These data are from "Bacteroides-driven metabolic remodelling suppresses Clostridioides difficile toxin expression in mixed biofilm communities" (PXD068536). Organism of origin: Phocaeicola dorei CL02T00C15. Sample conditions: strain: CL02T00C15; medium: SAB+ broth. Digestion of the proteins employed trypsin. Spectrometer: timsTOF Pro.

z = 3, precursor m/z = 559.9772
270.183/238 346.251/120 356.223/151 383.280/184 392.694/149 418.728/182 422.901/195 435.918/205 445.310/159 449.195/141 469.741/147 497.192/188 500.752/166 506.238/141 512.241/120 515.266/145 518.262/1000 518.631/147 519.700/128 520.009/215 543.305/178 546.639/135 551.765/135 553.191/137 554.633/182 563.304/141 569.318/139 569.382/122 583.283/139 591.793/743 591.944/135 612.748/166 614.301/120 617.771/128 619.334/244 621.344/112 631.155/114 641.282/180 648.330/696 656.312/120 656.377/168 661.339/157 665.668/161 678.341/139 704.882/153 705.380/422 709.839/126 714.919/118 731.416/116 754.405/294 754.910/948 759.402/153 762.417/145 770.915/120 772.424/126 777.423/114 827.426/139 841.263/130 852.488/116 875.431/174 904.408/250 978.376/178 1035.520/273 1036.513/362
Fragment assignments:
| m/z | ion |
|---|---|
| 469.741 | y7++ |
| 1035.520 | y8 +P |
| 518.262 | y8++ |
| 591.793 | y9++ +F |
| 648.330 | y10++ +L |
| 704.882 | y11++ +L |
| 754.405 | y12++ +V |
| 270.183 | b3 +GIV |
| 678.341 | y5-NH3 |
| 583.283 | y9-NH3++ |
Shortlist:
#1 GIVLLFPNEEQYKK (90%)
Elemental formula: C79H124N18O22 | Precursor error: -2.4 ppm | Matched intensity: 29% | Bond coverage: 6 of 13 | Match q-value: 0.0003 | Observed mass: 1676.910 Da | Order not fixed by the main ion series: G1-I2, N8-K14